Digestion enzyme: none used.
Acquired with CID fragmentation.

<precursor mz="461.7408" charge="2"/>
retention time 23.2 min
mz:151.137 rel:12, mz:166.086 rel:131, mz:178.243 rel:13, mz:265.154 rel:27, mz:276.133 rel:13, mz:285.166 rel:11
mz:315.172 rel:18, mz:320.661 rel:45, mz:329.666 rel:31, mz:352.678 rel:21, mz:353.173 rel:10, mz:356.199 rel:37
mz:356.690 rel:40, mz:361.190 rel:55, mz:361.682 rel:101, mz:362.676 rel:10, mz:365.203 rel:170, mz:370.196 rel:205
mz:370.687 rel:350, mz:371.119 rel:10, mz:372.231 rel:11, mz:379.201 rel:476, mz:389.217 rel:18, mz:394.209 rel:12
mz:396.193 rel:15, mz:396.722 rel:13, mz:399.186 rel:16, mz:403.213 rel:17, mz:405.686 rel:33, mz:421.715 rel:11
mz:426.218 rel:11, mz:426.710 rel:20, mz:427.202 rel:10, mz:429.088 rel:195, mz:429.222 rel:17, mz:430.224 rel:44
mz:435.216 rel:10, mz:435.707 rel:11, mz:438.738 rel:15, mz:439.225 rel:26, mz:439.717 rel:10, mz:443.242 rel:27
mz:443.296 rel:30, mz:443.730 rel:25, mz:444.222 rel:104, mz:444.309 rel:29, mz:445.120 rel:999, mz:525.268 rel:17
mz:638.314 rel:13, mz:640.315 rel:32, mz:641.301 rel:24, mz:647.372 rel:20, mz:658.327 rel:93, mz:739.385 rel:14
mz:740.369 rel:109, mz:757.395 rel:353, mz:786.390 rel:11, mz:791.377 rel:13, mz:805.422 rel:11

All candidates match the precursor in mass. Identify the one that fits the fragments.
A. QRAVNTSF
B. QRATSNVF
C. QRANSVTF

B - QRATSNVF.

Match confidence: 99%
Assigned peaks: 166.086 y(1)+, 265.154 y(2)+, 285.166 b(2)+, 320.661 b(6)-H2O++, 329.666 b(6)++, 361.190 y(3)-H2O+, 370.196 b(7)-H2O++, 370.687 b(7)-NH3++, 379.201 y(3)+, 638.314 y(6)+, 640.315 b(6)-H2O+, 641.301 b(6)-NH3+, 658.327 b(6)+, 739.385 b(7)-H2O+, 740.369 b(7)-NH3+, 757.395 b(7)+